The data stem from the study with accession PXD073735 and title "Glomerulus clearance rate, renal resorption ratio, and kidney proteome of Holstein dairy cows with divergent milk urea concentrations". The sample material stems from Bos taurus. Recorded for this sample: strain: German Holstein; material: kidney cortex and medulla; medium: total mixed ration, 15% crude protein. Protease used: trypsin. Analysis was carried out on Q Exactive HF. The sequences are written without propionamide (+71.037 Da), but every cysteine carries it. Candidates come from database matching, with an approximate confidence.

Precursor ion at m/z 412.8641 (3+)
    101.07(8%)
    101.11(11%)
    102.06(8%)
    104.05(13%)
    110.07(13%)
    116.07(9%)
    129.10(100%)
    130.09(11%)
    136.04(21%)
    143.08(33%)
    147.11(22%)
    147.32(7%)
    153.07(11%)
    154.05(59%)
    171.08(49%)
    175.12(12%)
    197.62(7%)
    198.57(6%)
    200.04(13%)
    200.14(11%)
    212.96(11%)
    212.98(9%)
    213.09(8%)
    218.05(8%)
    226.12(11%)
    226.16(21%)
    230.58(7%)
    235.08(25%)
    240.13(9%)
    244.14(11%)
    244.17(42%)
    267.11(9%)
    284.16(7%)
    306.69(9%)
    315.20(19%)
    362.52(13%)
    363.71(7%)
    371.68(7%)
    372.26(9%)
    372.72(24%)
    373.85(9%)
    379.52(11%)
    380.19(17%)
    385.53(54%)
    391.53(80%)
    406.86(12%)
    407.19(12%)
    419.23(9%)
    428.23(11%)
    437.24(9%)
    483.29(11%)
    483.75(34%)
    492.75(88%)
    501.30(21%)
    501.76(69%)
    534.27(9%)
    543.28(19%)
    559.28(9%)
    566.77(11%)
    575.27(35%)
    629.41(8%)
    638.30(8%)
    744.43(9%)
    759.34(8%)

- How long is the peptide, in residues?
  Its length is 10 residues.

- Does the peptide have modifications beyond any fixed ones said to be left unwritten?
  Yes, specifically oxidation on M2.

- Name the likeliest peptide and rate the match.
  #1 SM[Oxidation]EEDKEKPK (prob. 99%)

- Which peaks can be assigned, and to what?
  imm. K	101.11
imm. E	102.06
imm. M	104.05
y1-H2O	129.10
y1-NH3	130.09
y1	147.11
b2-CH4SO	171.08
y2-H2O	226.16
b2	235.08
y2	244.17
y5-NH3++	306.69
y5++	315.20
y6-H2O++	363.71
y3	372.26
y6++	372.72
precursor-CH4SO+++	391.53
precursor-H2O+++	406.86
precursor-NH3+++	407.19
y7-H2O++	428.23
y7++	437.24
y4-H2O	483.29
y8-H2O++	492.75
y4	501.30
y8++	501.76
y9-CH4SO++	543.28
y9-NH3++	566.77
y9++	575.27
y6	744.43